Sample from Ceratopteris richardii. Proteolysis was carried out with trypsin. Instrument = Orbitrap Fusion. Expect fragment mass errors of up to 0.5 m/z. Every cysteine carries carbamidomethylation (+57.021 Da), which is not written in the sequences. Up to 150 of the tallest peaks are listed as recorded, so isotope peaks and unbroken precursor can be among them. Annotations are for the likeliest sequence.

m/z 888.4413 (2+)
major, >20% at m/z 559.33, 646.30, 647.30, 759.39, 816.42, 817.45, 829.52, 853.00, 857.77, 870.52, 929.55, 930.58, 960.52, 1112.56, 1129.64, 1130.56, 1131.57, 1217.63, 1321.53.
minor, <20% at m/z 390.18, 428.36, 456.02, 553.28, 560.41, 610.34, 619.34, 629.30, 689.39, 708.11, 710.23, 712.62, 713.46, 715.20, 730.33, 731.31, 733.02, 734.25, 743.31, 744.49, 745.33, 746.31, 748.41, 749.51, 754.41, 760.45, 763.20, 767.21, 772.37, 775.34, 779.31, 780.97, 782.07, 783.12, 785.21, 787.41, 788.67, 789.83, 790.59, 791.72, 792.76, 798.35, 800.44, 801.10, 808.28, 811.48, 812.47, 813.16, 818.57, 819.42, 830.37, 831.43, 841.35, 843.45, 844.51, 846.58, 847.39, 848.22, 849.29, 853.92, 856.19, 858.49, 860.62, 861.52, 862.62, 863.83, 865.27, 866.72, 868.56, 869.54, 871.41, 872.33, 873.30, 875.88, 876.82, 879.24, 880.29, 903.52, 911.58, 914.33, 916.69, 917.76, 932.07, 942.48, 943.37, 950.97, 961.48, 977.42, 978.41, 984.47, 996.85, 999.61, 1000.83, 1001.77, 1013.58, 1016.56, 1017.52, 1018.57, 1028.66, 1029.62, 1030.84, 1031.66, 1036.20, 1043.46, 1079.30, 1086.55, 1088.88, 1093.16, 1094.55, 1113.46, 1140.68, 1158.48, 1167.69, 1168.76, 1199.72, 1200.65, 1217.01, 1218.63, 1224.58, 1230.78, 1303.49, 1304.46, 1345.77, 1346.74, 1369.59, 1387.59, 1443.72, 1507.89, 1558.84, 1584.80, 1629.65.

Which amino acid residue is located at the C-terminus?
It is lysine (K).

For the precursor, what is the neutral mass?
Neutral mass: 1774.868 Da; formula: (m/z − 1.00728) × 2.

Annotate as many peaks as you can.
y5 = 559.33 | y6 +S = 646.30 | y7 +L = 759.39 | y8 +G = 816.42 | y9 +L = 929.55 | y10 +V = 1028.66 | y11 +T = 1129.64 | y12 +T = 1230.78 | y13 +D = 1345.77 | y16++ +MEV = 853.00 | b6 = 647.30 | b7 +T = 748.41 | b8 +V = 847.39 | b9 +L = 960.52 | b10 +G = 1017.52 | b11 +L = 1130.56 | b12 +S = 1217.63 | b14 +PE = 1443.72 | b15 +D = 1558.84 | y9-H2O = 911.58 | b7-H2O = 730.33 | b9-H2O = 942.48 | b11-H2O = 1112.56 | b12-H2O = 1199.72 | a6 = 619.34 | y5 isotope = 560.41 | b7 isotope = 749.51 | y7 isotope = 760.45 | y8 isotope = 817.45 | b8 isotope = 848.22 | y9 isotope = 930.58 | b9-H2O isotope = 943.37 | b9 isotope = 961.48 | b10 isotope = 1018.57 | y10 isotope = 1029.62 | b11-H2O isotope = 1113.46 | b11 isotope = 1131.57 | b12-H2O isotope = 1200.65 | b12 isotope = 1218.63 | y13 isotope = 1346.74

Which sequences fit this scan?
AMEVDTTVLGLSPEDAK (confident)

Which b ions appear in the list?
b6, b7, b8, b9, b10, b11, b12, b14 and b15.